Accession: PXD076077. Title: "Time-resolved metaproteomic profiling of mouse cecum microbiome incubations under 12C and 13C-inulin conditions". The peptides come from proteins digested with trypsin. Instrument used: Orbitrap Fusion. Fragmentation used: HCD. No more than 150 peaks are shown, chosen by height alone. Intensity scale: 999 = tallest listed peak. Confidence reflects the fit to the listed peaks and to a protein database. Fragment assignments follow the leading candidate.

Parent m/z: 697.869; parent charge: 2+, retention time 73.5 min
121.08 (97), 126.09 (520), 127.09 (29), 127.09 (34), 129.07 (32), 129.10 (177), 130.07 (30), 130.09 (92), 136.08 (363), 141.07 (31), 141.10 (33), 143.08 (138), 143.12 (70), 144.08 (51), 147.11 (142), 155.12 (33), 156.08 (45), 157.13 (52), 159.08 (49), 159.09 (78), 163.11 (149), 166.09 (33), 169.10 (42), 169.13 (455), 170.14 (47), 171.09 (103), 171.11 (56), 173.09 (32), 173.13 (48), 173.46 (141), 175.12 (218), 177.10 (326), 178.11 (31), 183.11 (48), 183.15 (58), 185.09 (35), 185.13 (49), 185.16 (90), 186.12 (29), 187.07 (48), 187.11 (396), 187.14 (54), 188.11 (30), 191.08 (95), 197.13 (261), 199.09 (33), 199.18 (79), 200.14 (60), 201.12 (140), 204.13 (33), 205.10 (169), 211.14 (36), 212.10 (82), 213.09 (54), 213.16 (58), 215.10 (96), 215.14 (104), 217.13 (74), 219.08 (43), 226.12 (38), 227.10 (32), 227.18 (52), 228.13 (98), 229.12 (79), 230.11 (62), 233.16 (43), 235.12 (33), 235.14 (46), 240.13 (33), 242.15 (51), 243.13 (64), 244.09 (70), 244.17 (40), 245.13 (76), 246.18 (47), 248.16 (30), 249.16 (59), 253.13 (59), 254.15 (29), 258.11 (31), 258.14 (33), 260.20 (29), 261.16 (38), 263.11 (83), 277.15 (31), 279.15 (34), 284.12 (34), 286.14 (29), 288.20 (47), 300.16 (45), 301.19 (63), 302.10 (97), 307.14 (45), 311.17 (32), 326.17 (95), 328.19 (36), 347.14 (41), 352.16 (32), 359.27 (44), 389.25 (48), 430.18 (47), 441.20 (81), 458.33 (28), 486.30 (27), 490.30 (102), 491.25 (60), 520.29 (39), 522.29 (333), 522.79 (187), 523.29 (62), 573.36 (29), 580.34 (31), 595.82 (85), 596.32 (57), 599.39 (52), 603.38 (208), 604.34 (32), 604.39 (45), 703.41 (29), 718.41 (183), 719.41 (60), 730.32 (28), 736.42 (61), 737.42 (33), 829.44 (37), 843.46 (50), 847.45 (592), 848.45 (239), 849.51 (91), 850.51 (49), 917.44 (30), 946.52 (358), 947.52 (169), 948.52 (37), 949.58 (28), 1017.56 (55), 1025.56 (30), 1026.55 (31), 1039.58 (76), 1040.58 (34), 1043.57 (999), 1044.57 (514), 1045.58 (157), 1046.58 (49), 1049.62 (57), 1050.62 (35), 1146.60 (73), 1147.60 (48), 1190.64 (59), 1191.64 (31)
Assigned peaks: 175.12 y1, 177.10 a2, 178.11 a2+i, 205.10 b2, 288.20 y2, 326.17 internal PVE, 352.16 b3, 389.25 y3, 441.20 internal PVED, 490.30 y4, 522.29 y9(2+), 522.79 y9(2+)+i, 523.29 y9(2+)+2i, 595.82 y10(2+), 596.32 y10(2+)+i, 603.38 y5, 604.39 y5+i, 718.41 y6, 719.41 y6+i, 829.44 y7-18, 847.45 y7, 848.45 y7+i, 946.52 y8, 947.52 y8+i, 948.52 y8+2i, 1025.56 y9-18, 1026.55 y9-17, 1043.57 y9, 1044.57 y9+i, 1045.58 y9+2i, 1046.58 y9+3i, 1190.64 y10, 1191.64 y10+i
Call: GFFPVEDLTTLR (prob. 99%)
Molecular formula: C65H99N15O19
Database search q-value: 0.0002
Observed mass: 1393.723 Da
Order taken from the database: G1-F2